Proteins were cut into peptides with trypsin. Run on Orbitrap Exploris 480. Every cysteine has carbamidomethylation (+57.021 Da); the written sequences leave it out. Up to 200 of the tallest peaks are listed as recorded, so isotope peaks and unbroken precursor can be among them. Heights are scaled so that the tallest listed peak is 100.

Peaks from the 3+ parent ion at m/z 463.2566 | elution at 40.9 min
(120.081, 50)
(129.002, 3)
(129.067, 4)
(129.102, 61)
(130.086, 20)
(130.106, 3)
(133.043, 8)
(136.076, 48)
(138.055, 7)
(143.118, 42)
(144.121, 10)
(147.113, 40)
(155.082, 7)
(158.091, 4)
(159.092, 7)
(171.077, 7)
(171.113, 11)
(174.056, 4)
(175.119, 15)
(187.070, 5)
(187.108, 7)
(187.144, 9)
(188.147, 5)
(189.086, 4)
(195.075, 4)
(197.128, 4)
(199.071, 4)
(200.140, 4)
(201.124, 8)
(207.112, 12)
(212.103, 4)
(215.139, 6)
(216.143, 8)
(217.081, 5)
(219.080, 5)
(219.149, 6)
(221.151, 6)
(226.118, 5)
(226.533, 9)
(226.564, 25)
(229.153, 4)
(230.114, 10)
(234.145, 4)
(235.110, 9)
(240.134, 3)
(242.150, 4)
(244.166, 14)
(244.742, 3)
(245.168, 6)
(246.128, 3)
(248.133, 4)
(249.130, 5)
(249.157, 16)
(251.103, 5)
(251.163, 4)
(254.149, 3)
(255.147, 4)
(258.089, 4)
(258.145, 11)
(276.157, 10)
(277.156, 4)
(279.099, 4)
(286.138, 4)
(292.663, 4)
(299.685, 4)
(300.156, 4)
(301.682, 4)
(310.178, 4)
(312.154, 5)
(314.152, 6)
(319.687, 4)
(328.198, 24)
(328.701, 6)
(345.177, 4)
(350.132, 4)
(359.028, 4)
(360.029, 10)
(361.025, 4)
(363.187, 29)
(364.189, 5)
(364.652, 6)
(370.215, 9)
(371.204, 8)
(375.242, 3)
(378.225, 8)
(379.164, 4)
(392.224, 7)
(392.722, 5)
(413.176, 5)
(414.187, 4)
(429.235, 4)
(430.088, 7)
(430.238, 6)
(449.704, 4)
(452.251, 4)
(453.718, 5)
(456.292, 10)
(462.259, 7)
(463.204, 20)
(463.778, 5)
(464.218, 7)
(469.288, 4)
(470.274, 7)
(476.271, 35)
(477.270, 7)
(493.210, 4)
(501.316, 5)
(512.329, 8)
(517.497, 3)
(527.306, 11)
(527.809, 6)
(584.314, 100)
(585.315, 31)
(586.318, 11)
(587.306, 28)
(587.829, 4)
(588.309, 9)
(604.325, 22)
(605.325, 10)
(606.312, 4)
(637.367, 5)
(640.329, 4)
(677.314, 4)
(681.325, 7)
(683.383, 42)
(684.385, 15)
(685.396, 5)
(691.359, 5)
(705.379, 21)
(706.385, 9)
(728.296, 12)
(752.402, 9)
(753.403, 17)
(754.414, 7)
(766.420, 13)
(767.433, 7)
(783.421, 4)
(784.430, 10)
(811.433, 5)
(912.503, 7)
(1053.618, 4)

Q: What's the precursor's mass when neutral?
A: Mass (neutral) 1386.748 Da, computed as (m/z − 1.00728) × 3.

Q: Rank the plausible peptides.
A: GGVRVDVTQLSEK (prob. 0.99)

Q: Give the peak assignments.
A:
- 584.314: b6
- 129.102: y1-H2O
- 683.383: b7
- 147.113: y1
- 476.271: y4
- 585.315: b6 isotope
- 363.187: y3
- 587.306: y5-NH3
- 604.325: y5
- 705.379: y6
- 130.086: y1-NH3
- 684.385: b7 isotope
- 766.420: b8-H2O
- 586.318: b6 2nd isotope
- 258.145: y2-H2O
- 276.157: y2
- 784.430: b8
- 605.325: y5 isotope
- 706.385: y6 isotope
- 370.215: b4
- 588.309: y5-NH3 isotope
- 371.204: int. RVD
- 470.274: int. VRVD
- 477.270: y4 isotope
- 637.367: y11 2+
- 364.189: y3 isotope
- 469.288: b5
- 292.663: b6 2+
- 587.829: y10 2+
- 345.177: y3-H2O
- 130.106: y1-H2O isotope

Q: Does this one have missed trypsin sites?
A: 1; cleavage was missed after R4.

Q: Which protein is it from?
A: Glutamate dehydrogenase (CBS1_04315, A0ABX5QRC7), residues 115 to 127.

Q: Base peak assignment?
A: Assignment for m/z 584.314: b6, i.e. the first 6 residues (GGVRVD), charge 1+.